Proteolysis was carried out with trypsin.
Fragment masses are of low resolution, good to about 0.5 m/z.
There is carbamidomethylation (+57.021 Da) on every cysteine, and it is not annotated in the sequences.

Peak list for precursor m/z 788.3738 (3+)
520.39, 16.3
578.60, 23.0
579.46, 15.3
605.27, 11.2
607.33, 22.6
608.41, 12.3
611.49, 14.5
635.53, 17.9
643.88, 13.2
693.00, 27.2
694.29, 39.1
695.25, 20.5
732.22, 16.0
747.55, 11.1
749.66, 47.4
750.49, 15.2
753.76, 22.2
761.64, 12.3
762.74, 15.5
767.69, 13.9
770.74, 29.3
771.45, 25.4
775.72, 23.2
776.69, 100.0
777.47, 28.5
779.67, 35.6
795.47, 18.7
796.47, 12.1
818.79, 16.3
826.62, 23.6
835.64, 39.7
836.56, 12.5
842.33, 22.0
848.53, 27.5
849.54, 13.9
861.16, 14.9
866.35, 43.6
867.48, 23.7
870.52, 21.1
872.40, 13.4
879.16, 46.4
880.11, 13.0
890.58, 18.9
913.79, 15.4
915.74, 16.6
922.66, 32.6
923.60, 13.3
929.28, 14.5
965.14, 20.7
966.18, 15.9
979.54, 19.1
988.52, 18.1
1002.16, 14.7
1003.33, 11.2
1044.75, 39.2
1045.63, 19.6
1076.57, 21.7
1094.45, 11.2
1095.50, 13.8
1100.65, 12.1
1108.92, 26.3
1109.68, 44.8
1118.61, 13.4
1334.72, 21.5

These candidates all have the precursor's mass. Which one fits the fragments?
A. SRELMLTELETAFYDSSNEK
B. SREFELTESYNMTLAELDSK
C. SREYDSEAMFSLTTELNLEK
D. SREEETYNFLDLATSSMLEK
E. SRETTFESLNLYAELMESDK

The answer is SREEETYNFLDLATSSMLEK, option D.

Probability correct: 99%
Peaks accounted for:
520.39 y4
607.33 y5
635.53 b10 2+
693.00 b11 2+
694.29 y6
695.25 y6 iso1
732.22 b6
749.66 b12 2+
795.47 y7
796.47 y7 iso1
835.64 b14 2+
866.35 y8
867.48 y8 iso1
879.16 b15 2+
922.66 b16 2+
979.54 y9
1044.75 b18 2+
1094.45 y10
1108.92 b19 2+